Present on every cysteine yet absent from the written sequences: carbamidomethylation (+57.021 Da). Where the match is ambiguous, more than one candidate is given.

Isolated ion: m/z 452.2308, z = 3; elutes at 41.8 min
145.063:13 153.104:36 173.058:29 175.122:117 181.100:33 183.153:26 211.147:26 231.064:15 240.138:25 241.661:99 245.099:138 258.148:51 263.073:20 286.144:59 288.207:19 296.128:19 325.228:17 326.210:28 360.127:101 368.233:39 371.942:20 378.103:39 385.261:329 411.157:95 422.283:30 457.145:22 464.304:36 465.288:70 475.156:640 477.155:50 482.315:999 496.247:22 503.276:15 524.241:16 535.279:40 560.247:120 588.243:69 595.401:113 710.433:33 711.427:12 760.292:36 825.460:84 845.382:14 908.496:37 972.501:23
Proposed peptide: DGIPM[+15.9949]DDIPPLR
Est. probability: 99%
Elemental formula: C58H95N15O20S
Intensity explained: 86%
Bonds covered: 10 of 11
Protein match: Mucin-15 (MUC15, Q8N387)
Organism: Homo sapiens
Observed mass: 1353.671 Da
Residues the ladder does not order: D1-G2
Interpreted peaks:
y4 482.315
int PM[+15.9949]DD 475.156
y3 385.261
int PM[+15.9949] 245.099
y1 175.122
y5 595.401
int PM[+15.9949]D 360.127
y4(2+) 241.661
y7 825.460
y4-NH3 465.288
int PM[+15.9949]DDI 588.243
b3 286.144
a3 258.148
y9(2+) 535.279
int M[+15.9949]DD 378.103
y3-NH3 368.233
y8-CH4SO 908.496
y4-H2O 464.304
b7 760.292
y6 710.433
b2 173.058
int IP-CO 183.153
int IP 211.147
y8 972.501
int M[+15.9949]D 263.073
y2 288.207
y9-CH4SO(2+) 503.276
int DD 231.064
a2 145.063

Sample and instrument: Material from Homo sapiens was analysed. Digestion protease: trypsin. How were the ions fragmented? By HCD.